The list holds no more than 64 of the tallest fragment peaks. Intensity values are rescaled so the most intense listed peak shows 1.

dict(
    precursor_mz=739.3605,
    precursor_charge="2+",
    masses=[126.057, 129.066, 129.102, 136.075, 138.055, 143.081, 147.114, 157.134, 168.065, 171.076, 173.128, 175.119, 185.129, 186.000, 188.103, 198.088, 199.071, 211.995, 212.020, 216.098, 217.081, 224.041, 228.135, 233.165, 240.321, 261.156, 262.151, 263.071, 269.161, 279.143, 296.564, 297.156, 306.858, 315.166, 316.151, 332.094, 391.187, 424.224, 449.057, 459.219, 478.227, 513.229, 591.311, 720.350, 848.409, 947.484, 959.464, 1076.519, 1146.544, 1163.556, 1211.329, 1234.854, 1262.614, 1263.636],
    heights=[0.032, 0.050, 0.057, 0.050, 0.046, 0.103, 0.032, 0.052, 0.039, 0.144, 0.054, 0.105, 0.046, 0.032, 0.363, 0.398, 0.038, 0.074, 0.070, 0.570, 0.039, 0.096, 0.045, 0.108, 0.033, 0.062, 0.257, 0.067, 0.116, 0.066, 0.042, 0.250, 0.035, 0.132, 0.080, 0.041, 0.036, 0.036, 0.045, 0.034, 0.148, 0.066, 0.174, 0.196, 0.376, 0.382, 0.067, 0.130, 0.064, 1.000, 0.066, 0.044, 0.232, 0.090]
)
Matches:
1) NTVSEVQELSESR [99%]
Calculated monoisotopic mass: 1476.7056 Da; Bonds covered: 10 of 12; Taxon: Bacillus subtilis; Observed mass: 1476.706 Da; Residues the ladder does not order: N1-T2, S10-E11
Identified fragments:
m/z 175.119: y1
m/z 262.151: y2
m/z 478.227: y4
m/z 591.311: y5
m/z 720.350: y6
m/z 848.409: y7
m/z 947.484: y8
m/z 1076.519: y9
m/z 1163.556: y10
m/z 1262.614: y11
m/z 216.098: b2
m/z 315.166: b3
m/z 198.088: b2-H2O
m/z 199.071: b2-NH3
m/z 297.156: b3-H2O
m/z 513.229: b5-H2O
m/z 188.103: a2
m/z 217.081: internal-SE
m/z 228.135: internal-VQ
m/z 316.151: internal-VSE

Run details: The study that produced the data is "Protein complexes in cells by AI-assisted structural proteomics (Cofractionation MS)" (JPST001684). The sample comes from Bacillus subtilis subsp. subtilis str. 168. Digestion of the proteins employed trypsin. Instrument: Q Exactive.